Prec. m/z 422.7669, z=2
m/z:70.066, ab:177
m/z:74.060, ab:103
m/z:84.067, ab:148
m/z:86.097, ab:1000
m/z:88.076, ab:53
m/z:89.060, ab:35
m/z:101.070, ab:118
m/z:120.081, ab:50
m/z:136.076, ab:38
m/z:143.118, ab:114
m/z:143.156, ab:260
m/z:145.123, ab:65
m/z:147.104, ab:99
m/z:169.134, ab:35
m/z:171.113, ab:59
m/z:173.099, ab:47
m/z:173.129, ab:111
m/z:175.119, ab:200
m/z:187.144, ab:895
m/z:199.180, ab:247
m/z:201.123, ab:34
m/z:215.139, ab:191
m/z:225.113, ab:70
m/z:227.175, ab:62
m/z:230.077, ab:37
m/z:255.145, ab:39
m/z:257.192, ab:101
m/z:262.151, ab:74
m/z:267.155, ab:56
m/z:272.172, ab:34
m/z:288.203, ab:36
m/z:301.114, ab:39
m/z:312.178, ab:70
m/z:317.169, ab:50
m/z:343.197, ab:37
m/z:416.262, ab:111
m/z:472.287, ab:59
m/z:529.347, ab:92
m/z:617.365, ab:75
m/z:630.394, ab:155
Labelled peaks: 175.119: y1 +R | 288.203: y2 +L | 416.262: y3 +Q | 529.347: y4 +I | 630.394: y5 +T | 215.139: b2 +TL | 74.060: a1 | 187.144: a2 | 343.197: int TIQ | 86.097: L/I immonium | 101.070: Q immonium
Potential peptides:
- TLTIQLR: near certain
Modified residues: none
Error: +1.7 ppm
Share of listed intensity explained: 56%
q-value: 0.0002
From protein: H15 domain-containing protein (LOC112282747, A9SF83)
Location: 104-110
Precursor neutral mass: 843.519 Da
Residues whose order the peaks leave open: T1-L2

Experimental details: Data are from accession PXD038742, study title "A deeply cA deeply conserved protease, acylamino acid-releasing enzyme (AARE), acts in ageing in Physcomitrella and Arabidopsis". Conditions of this sample: organism: Physcomitrella patens. The digesting enzyme was trypsin. Mass spectrometer used: Q Exactive.